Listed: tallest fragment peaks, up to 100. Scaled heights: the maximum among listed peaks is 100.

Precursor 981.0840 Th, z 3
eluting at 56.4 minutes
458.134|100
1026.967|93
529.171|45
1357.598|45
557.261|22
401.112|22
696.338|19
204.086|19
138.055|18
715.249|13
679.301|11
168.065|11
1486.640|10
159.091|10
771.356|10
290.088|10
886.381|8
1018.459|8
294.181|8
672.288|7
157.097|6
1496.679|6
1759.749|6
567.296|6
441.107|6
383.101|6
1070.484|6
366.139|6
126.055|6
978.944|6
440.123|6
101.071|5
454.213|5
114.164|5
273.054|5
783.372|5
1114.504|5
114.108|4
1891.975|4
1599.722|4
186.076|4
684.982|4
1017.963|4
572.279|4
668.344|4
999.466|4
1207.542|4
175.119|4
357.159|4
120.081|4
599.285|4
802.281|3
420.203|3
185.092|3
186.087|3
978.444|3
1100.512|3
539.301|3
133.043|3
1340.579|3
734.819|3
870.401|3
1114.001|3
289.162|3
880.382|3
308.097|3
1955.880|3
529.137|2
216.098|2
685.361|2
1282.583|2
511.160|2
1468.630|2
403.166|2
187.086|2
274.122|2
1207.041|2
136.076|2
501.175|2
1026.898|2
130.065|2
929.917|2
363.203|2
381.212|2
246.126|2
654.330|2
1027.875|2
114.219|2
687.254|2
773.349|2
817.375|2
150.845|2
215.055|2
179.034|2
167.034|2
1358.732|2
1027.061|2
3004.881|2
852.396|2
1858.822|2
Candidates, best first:
1. C(pyrocam)EQGAWSSPPVC(cam)LEPC(cam)TIDVDHMNR: 0.75
Neutral mass: 2940.230 Da
Peak labels: 175.119 = y1, 289.162 = y2, 420.203 = y3, 557.261 = y4, 672.288 = y5, 771.356 = y6, 886.381 = y7, 999.466 = y8, 1100.512 = y9, 1357.598 = y11, 679.301 = y11++, 1486.640 = y12, 1599.722 = y13, 1759.749 = y14, 880.382 = y14++, 1858.822 = y15, 929.917 = y15++, 1955.880 = y16, 978.444 = y16++, 1026.967 = y17++, 1070.484 = y18++, 1114.001 = y19++, 1207.041 = y20++, 273.054 = b2, 401.112 = b3, 458.134 = b4, 529.171 = b5, 715.249 = b6, 802.281 = b7, 1340.579 = y11-NH3, 1468.630 = y12-H2O, 734.819 = y12-H2O++, 1017.963 = y17-H2O++, 1018.459 = y17-NH3++, 383.101 = b3-H2O, 440.123 = b4-H2O, 441.107 = b4-NH3, 511.160 = b5-H2O, 501.175 = a5, 687.254 = a6, 157.097 = SP-CO internal, 185.092 = SP internal, 186.087 = QG internal, 246.126 = C(cam)L-CO internal, 274.122 = C(cam)L internal, 294.181 = PPV internal, 357.159 = PVC(cam) internal, 381.212 = SPPV internal, 403.166 = C(cam)LE internal, 454.213 = PPVC(cam) internal, 567.296 = PPVC(cam)L internal, 599.285 = PVC(cam)LE internal, 696.338 = PPVC(cam)LE internal, 101.071 = immonium Q, 133.043 = immonium C(cam), 159.091 = immonium W, 978.944 = y16++ 13C, 1114.504 = y19++ 13C, 1207.542 = y20++ 13C

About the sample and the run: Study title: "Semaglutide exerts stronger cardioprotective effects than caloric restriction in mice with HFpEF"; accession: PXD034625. Sample origin: Mus musculus. The sample: material: blood plasma. enzyme=trypsin. Method used for fragmentation: HCD.